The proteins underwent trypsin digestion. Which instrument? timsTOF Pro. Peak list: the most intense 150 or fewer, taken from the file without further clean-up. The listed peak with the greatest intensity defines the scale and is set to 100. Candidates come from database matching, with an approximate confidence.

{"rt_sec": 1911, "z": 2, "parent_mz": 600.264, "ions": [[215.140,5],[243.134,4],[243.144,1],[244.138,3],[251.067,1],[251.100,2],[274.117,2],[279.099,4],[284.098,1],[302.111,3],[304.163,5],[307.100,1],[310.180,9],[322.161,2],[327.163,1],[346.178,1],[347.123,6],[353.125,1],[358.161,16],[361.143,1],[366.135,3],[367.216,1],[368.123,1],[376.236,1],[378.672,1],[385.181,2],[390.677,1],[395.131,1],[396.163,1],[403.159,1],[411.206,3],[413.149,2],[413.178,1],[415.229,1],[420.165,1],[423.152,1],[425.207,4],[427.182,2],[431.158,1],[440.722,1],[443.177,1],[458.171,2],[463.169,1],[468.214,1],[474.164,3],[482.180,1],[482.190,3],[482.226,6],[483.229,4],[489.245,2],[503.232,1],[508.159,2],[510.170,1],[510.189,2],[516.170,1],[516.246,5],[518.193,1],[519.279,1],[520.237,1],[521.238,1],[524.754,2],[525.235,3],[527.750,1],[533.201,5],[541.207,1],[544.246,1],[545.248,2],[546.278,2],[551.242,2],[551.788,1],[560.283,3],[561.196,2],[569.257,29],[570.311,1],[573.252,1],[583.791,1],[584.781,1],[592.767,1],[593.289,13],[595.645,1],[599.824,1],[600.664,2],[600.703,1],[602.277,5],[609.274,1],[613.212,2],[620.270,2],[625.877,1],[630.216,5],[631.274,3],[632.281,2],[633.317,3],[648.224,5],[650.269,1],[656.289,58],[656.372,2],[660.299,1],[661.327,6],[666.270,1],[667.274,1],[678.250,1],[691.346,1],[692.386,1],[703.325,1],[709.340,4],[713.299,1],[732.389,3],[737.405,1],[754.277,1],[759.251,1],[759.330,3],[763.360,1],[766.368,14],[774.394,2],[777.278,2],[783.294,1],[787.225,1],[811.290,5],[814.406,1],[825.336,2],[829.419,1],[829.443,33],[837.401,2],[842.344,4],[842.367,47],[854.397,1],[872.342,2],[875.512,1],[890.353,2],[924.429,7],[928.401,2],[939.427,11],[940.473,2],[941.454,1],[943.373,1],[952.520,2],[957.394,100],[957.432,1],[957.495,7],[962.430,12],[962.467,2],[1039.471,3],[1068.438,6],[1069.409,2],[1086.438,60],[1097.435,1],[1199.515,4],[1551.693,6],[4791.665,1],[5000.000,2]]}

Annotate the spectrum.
[(957.39, "y8"), (1086.44, "y9"), (656.29, "y6"), (842.37, "y7"), (569.26, "y5"), (358.16, "b3"), (310.18, "y2"), (347.12, "internal SSGD"), (482.23, "y4"), (516.25, "a4"), (215.14, "a2"), (425.21, "y3"), (1199.52, "p"), (243.13, "b2"), (279.10, "internal DY"), (483.23, "y4 isotope"), (302.11, "internal DW"), (631.27, "b5"), (825.34, "y7-NH3"), (632.28, "b5 isotope"), (872.34, "b8-H2O"), (274.12, "internal WS"), (1069.41, "y9-NH3"), (413.15, "internal EDW-H2O"), (551.24, "y5-H2O"), (890.35, "b8"), (423.15, "internal SGDY"), (413.18, "y7-NH3++"), (544.25, "b4"), (431.16, "internal EDW")]

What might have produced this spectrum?
1. IEDWSSGDYK - firm, 99%

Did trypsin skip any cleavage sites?
No, none.

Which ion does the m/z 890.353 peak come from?
The peak at m/z 890.353 is the ion b8, which here means the first 8 residues (IEDWSSGD), charge 1+.

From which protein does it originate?
Thioredoxin domain-containing protein (EDS130_LOCUS26420, A0A814XVR3, Adineta ricciae), residues 51 to 60; the same sequence is also encoded elsewhere (other genes: 2).